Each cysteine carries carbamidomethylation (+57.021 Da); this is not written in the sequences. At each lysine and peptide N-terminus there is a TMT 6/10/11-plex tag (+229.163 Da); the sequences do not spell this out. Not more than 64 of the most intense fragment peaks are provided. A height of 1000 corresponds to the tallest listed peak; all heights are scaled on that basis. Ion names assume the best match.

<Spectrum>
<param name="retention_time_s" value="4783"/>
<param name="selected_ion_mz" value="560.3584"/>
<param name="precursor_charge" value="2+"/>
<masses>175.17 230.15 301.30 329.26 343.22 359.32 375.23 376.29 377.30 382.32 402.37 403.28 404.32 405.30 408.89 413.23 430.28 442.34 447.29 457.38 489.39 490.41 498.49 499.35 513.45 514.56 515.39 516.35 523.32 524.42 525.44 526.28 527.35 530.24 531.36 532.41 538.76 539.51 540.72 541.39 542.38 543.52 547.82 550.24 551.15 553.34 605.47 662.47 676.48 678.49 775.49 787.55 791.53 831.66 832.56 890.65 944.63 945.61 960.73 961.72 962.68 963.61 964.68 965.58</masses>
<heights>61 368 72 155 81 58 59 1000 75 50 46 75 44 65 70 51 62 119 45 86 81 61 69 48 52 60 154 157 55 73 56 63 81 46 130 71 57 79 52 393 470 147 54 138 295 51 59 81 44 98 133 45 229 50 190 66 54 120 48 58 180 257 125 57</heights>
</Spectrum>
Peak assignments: 175.17 (y1+); 230.15 (y4++); 515.39 (y5+); 678.49 (y6+); 791.53 (y7+); 329.26 (b1+); 442.34 (b2+); 605.47 (b3+); 662.47 (b4+); 775.49 (b5+); 832.56 (b6+); 945.61 (b7+); 301.30 (a1+)
Best hit: VLYGLGIR
ID confidence: 0.99
Modifications: only the fixed ones; Chemical formula: C50[13C]4H91N12[15N]O12; Calculated monoisotopic mass: 1118.7015 Da; Explained intensity: 24%; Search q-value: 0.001; Protein match: DNA ligase (ligA, Q31RL0); Position in protein: 519-526; Measured neutral mass: 1118.702 Da

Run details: The sample is from Synechococcus elongatus PCC 7942 = FACHB-805. Proteolysis was carried out with trypsin. MS2 spectra: CID, acquired on Orbitrap Fusion Lumos. Fragments were measured at unit resolution, so match them within 0.5 m/z.